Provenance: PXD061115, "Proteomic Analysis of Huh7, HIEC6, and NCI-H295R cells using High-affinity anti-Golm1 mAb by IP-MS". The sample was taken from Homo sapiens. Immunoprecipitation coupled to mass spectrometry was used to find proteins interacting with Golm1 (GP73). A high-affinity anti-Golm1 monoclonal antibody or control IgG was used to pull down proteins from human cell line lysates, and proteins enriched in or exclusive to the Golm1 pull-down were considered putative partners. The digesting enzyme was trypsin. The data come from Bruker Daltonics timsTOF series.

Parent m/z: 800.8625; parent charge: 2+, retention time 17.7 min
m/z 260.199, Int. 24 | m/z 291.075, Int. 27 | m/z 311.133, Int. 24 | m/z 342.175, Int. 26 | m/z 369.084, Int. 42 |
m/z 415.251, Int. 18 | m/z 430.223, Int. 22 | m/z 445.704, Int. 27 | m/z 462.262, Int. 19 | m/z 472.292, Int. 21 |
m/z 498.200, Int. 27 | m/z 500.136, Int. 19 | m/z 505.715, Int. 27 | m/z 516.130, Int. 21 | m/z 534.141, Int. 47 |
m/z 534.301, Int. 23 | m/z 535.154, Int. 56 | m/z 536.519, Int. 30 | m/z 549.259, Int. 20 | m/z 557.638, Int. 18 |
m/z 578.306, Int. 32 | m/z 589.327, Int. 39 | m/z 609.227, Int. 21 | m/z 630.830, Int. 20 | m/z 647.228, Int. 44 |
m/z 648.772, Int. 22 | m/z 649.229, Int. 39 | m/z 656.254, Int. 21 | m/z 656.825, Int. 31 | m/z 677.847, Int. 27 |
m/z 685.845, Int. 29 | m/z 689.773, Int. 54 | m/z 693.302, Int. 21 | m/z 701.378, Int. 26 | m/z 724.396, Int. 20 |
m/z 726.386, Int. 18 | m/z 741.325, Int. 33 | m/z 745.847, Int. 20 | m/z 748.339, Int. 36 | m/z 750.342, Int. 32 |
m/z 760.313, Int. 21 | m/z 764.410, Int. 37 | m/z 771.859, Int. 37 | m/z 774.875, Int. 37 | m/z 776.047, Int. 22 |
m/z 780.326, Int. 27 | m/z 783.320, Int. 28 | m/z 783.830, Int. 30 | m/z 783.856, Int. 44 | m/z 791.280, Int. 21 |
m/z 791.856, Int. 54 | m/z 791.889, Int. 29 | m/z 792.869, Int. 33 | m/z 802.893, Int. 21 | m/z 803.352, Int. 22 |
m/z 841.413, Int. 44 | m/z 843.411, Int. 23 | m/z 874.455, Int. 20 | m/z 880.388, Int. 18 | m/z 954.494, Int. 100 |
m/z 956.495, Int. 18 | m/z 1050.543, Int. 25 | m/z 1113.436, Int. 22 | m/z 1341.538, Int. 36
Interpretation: C[+39.9949]SSSELIDHQSNLK
P(correct): 75%
Peak annotations: y5 = 589.327, b6 = 647.228, y12^2+ = 685.845, y6 = 726.386, b7 = 760.313, precursor-H2O^2+ = 791.856, y7 = 841.413, y8 = 954.494, y9-NH3 = 1050.543, b12 = 1341.538